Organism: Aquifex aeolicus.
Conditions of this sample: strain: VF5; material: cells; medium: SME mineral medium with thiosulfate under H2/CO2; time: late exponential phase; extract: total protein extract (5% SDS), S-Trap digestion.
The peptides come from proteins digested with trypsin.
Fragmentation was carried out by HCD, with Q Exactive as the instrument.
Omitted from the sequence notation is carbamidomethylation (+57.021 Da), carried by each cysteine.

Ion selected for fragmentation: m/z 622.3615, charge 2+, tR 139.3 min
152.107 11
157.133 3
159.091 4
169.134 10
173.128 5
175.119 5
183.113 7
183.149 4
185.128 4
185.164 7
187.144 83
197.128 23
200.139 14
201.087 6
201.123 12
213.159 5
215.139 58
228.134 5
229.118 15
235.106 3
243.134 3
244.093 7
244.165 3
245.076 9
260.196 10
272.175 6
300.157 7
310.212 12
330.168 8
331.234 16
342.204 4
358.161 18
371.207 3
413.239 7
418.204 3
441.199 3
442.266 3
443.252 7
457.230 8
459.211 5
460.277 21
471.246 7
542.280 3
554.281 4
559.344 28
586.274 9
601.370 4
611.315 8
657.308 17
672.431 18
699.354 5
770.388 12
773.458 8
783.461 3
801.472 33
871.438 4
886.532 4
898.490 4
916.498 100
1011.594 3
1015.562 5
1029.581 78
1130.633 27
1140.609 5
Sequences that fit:
1) LTIDEIVEAIK, 99%
Modifications: none | Formula: C56H98N12O19 | Theoretical neutral mass: 1242.7071 Da | Mass error: +1.1 ppm | Bond coverage: 9 of 10 | Protein's organism: Aquifex aeolicus | Termini: one end was not made by the enzyme | Order not fixed by the main ion series: I10-K11
Interpreted peaks: 157.133 [int(AI-CO)] | 185.128 [int(AI)] | 185.164 [int(IV-CO)] | 187.144 [a2] | 197.128 [b2-H2O] | 201.087 [int(EA)] | 201.123 [int(ID-CO)] | 213.159 [int(IV)] | 215.139 [b2] | 229.118 [int(ID)] | 243.134 [int(EI)] | 245.076 [int(DE)] | 260.196 [y2] | 300.157 [int(VEA)] | 310.212 [b3-H2O] | 330.168 [int(TID)] | 331.234 [y3] | 342.204 [int(EIV)] | 358.161 [int(IDE)] | 413.239 [int(IVEA)] | 442.266 [y4-H2O] | 443.252 [b4] | 457.230 [int(DEIV)] | 459.211 [int(TIDE)] | 460.277 [y4] | 471.246 [int(IDEI)] | 554.281 [b5-H2O] | 559.344 [y5] | 672.431 [y6] | 783.461 [y7-H2O] | 801.472 [y7] | 898.490 [y8-H2O] | 916.498 [y8] | 1029.581 [y9] | 1130.633 [y10]